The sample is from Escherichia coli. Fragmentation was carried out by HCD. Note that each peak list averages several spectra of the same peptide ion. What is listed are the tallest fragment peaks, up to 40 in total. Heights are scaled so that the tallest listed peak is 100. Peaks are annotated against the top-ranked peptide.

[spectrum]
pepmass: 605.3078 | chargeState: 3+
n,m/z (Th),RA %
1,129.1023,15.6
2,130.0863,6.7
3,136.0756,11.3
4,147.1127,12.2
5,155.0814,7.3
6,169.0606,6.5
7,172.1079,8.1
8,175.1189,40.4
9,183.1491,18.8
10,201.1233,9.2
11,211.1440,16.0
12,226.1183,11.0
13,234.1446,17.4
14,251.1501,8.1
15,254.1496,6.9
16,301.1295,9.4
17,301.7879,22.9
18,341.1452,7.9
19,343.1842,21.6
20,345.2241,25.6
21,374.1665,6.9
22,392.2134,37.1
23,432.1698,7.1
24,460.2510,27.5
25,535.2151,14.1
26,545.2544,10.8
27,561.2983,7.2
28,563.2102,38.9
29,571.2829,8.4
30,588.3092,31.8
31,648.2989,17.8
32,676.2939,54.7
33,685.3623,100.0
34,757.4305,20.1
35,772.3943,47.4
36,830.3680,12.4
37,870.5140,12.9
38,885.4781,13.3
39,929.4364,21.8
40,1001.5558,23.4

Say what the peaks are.
m/z 175.1189: y(1)
m/z 345.2241: y(3)
m/z 460.2510: y(4)
m/z 588.3092: y(5)
m/z 685.3623: y(6)
m/z 343.1842: y(6)++
m/z 772.3943: y(7)
m/z 885.4781: y(8)
m/z 563.2102: b(4)
m/z 676.2939: b(5)
m/z 830.3680: b(7)
m/z 929.4364: b(8)
m/z 571.2829: y(5)-NH3
m/z 561.2983: y(11)-NH3++
m/z 535.2151: a(4)
m/z 648.2989: a(5)
m/z 155.0814: internal PG
m/z 183.1491: internal IP-CO
m/z 201.1233: internal LS
m/z 211.1440: internal IP
m/z 226.1183: internal PQ
m/z 251.1501: internal HI
m/z 254.1496: internal PGV
m/z 301.1295: internal YH
m/z 341.1452: internal PQD
m/z 432.1698: internal MYH
m/z 545.2544: internal MYHI
m/z 136.0756: Y immonium

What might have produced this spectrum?
MMYHIPGVLSPQDVAR, probability 0.99

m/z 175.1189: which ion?
The peak at m/z 175.1189 belongs to y(1), i.e. the last residue (R), charge 1+.